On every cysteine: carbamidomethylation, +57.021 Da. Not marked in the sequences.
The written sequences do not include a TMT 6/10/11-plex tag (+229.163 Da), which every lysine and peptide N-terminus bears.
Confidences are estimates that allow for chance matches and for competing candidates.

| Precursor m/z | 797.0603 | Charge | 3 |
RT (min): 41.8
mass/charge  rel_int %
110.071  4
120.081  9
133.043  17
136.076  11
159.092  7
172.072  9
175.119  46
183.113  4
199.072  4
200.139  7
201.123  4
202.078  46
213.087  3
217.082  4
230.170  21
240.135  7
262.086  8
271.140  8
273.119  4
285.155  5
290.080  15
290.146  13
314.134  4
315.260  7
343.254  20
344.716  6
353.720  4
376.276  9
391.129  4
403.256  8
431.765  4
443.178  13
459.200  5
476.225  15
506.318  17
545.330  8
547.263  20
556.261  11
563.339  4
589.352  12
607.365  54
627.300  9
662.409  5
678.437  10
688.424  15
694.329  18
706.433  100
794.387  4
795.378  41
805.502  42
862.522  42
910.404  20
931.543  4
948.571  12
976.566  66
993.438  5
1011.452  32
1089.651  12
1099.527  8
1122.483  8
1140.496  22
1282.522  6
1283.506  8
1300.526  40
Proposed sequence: IYTVVGNICETDTFAWDR
P(correct): 0.99
Mods: only the fixed ones
Formula: C104[13C]4H162N25[15N]O33S
Calculated mass: 2388.1623 Da
Backbone bonds with an ion: 17 of 17
Observed mass: 2388.159 Da
Peak labels:
* 120.081 = imm(F)
* 133.043 = imm(C(cam))
* 136.076 = imm(Y)
* 159.092 = imm(W)
* 172.072 = GN internal
* 175.119 = y1
* 183.113 = TV-H2O internal
* 199.072 = TD-H2O internal
* 201.123 = TV internal
* 217.082 = TD internal
* 230.170 = cleaved tag
* 262.086 = CE-CO internal
* 271.140 = VGN internal
* 273.119 = y2-NH3
* 285.155 = GNI internal
* 290.080 = CE internal
* 290.146 = y2
* 315.260 = a1
* 343.254 = b1
* 391.129 = CET internal
* 459.200 = y3-NH3
* 476.225 = y3
* 506.318 = b2
* 547.263 = y4
* 589.352 = b3-H2O
* 607.365 = b3
* 678.437 = a4
* 688.424 = b4-H2O
* 694.329 = y5
* 706.433 = b4
* 795.378 = y6
* 805.502 = b5
* 862.522 = b6
* 910.404 = y7
* 948.571 = a7
* 976.566 = b7
* 993.438 = y8-H2O
* 1011.452 = y8
* 1089.651 = b8
* 1122.483 = y9-H2O
* 1140.496 = y9
* 1282.522 = y10-H2O
* 1283.506 = y10-NH3
* 1300.526 = y10

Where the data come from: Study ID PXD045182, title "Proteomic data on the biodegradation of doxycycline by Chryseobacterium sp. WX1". Species sampled: Chryseobacterium sp. P567. The protein sample was treated with trypsin for digestion. The measurements used Orbitrap Exploris 480 as the mass spectrometer and HCD for fragmentation.